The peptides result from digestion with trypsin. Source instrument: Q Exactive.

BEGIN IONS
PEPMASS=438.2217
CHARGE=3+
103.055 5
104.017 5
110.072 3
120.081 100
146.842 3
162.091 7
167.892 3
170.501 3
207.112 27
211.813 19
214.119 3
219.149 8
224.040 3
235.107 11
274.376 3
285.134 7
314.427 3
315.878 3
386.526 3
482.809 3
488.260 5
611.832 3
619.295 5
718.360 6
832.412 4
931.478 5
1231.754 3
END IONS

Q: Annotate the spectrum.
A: 110.072 = immonium H | 120.081 = immonium F | 207.112 = a2 | 214.119 = internal VN | 235.107 = b2 | 285.134 = internal FH | 488.260 = y4 | 619.295 = y5 | 718.360 = y6 | 832.412 = y7 | 931.478 = y8

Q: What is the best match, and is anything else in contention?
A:
1) FSFVNVMFHGK [99%]